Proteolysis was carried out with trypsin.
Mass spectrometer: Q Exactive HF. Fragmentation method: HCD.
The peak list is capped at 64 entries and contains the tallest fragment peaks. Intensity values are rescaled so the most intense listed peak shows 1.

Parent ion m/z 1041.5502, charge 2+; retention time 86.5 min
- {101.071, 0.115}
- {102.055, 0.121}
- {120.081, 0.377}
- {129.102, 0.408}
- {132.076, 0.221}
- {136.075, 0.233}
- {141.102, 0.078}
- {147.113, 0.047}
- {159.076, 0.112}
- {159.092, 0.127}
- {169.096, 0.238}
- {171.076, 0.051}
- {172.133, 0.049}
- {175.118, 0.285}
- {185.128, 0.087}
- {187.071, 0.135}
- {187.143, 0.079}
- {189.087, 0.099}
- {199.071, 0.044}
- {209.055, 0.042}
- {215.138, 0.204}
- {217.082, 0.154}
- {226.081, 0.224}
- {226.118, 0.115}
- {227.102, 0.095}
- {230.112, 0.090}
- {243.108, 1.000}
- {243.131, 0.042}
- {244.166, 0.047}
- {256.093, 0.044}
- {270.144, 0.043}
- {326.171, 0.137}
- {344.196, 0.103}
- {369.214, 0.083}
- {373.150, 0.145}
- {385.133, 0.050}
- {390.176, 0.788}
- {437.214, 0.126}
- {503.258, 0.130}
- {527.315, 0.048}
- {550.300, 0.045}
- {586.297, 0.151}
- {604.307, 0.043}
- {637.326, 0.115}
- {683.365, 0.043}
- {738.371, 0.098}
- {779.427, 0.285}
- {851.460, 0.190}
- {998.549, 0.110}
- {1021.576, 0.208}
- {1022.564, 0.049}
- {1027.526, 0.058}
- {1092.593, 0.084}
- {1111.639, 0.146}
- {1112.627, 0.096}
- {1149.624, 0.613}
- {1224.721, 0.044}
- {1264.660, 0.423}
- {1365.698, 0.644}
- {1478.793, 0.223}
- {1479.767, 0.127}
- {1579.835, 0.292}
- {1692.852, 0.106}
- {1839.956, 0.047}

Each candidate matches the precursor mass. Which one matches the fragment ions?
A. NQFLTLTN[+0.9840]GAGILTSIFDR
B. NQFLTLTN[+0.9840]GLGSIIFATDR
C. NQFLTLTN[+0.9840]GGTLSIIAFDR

The answer is A.

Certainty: 99%
Peaks accounted for:
175.118	y1
437.214	y3
550.300	y4
637.326	y5
738.371	y6
851.460	y7
1021.576	y9
1092.593	y10
1149.624	y11
1264.660	y12
1365.698	y13
683.365	y13(2+)
1478.793	y14
1579.835	y15
1839.956	y17
243.108	b2
390.176	b3
503.258	b4
604.307	b5
226.081	b2-17
373.150	b3-17
586.297	b5-18
171.076	int. TS-18
187.143	int. LT-28
189.087	int. TS
199.071	int. TN[+0.9840]-18
215.138	int. LT
217.082	int. TN[+0.9840]
101.071	imm(Q)
120.081	imm(F)